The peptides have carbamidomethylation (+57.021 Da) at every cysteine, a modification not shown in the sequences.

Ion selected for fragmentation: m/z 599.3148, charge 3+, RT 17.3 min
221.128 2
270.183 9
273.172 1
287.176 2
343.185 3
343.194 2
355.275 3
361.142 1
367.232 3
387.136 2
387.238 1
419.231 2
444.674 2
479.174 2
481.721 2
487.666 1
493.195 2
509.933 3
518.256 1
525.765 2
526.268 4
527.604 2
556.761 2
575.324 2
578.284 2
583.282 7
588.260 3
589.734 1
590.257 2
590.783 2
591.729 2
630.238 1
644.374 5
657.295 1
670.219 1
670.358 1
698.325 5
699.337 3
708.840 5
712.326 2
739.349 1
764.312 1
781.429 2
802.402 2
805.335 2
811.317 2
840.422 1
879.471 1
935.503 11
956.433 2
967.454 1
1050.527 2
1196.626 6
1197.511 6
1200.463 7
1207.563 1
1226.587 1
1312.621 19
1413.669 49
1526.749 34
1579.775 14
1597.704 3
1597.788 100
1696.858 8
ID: VVALTFDDGPHGTLTPR
Match probability: 0.99
Elemental formula: C80H126N22O25
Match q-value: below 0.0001
Protein: Polysaccharide deacetylase (Amuc_1500, B2UL49)
Organism: Akkermansia muciniphila
Observed mass: 1794.923 Da
Assigned peaks: 644.37 [y6] | 781.43 [y7] | 935.50 [y9] | 1050.53 [y10] | 525.77 [y10^2] | 583.28 [y11^2] | 1312.62 [y12] | 1413.67 [y13] | 1526.75 [y14] | 1597.79 [y15] | 1696.86 [y16] | 270.18 [b3] | 698.33 [y13-18^2] | 1579.78 [y15-18] | 840.42 [y16-17^2] | 802.40 [b16-18^2] | 479.17 [int. TFDD]

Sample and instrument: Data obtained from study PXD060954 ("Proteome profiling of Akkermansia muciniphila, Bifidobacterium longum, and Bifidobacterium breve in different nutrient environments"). Source species: Akkermansia muciniphila ATCC BAA-835. Conditions of this sample: strain: ATCC BAA-835; treatment: monoculture; medium: BHI base medium; material: cell pellet; time: 24 h. Proteins were cut into peptides with trypsin. Note that the instrument was timsTOF Pro.